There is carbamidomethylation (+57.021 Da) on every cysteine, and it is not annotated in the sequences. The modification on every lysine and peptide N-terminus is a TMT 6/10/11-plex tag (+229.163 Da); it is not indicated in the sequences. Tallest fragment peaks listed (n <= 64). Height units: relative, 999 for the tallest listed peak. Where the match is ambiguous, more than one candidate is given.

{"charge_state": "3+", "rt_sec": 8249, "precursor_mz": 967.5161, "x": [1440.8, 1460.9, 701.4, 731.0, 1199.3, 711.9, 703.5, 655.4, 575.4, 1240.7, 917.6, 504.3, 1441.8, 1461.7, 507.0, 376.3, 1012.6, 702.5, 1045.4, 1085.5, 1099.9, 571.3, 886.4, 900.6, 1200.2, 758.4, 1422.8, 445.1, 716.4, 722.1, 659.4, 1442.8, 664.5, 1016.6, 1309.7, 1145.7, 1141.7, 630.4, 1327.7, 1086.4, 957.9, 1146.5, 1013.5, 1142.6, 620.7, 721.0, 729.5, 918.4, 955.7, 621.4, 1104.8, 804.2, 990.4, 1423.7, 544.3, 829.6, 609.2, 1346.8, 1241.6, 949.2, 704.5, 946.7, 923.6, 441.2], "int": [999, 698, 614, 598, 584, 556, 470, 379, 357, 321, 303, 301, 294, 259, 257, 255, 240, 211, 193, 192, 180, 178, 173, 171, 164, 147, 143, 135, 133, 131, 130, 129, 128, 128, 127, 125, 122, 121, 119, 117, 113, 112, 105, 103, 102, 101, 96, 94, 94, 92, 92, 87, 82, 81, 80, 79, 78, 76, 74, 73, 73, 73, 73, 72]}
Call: AEVTAPDVEVSLPSMEVDVQAQK
P(correct): 99%
Calculated monoisotopic mass: 2899.5254 Da; Error: +0.4 ppm; Explained intensity: 72%
Peaks accounted for: 376.3 y1 | 504.3 y2 | 575.4 y3 | 703.5 y4 | 917.6 y6 | 1016.6 y7 | 1145.7 y8 | 1460.9 y11 | 731.0 y11^2 | 630.4 b4 | 701.4 b5 | 1012.6 b8 | 1141.7 b9 | 1240.7 b10 | 1327.7 b11 | 664.5 b11^2 | 1440.8 b12 | 721.0 b12^2 | 1199.3 b21^2 | 1346.8 y10-17 | 1309.7 b11-18 | 655.4 b11-18^2 | 1422.8 b12-18 | 711.9 b12-18^2 | 804.2 b14-18^2 | 702.5 b5 isotope | 704.5 y4 isotope | 918.4 y6 isotope | 1013.5 b8 isotope | 1142.6 b9 isotope | 1146.5 y8 isotope | 1241.6 b10 isotope | 1423.7 b12-18 isotope | 1441.8 b12 isotope | 1461.7 y11 isotope

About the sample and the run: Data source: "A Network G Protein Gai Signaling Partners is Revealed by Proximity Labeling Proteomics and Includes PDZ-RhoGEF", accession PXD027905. Species of origin: Homo sapiens. Protease: trypsin. Instrument: Orbitrap Fusion (fragmentation by CID). Fragment tolerance: 0.5 m/z.